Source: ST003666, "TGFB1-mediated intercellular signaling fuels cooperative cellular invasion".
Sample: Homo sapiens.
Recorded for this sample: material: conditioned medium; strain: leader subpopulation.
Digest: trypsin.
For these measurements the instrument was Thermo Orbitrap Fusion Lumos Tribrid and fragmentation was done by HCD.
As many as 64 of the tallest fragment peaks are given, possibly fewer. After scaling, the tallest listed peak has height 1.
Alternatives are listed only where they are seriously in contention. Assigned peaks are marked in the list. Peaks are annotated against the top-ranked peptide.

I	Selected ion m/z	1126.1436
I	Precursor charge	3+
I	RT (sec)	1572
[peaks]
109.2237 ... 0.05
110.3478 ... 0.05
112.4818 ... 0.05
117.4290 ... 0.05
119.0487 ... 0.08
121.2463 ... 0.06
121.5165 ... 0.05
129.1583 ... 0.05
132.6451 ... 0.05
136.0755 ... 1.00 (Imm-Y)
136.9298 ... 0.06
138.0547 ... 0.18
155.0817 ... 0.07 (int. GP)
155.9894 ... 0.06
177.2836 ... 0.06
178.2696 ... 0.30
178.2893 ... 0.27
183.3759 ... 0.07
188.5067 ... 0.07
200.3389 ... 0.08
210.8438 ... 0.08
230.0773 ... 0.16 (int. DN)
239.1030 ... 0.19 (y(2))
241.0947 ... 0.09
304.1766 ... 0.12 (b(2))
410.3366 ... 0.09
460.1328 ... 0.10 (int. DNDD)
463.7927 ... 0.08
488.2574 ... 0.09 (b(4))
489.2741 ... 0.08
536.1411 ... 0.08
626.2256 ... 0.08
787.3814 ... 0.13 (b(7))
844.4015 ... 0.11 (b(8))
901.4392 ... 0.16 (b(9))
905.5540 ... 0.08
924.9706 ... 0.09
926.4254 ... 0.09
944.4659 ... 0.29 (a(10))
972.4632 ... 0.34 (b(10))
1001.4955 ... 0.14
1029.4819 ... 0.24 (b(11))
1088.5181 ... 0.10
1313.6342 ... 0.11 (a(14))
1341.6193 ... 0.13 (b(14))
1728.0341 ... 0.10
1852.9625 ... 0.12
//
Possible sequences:
* RFPSGNQGGAGPSQGSGGGTGGSVYTEDNDDDLYG (90%)
PTMs: none; Molecular formula: C138H202N42O58; Error: -1.7 ppm; Matched intensity: 52%; Cleavages seen: 9 of 34; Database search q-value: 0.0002; Protein match: Transitional endoplasmic reticulum ATPase (VCP, P55072); Protein positions: 772-806; Taxon: Homo sapiens; Order not fixed by the main ion series: R1-F2, P3-S4, G5-Q7, P12-Q14, G15-L33, Y34-G35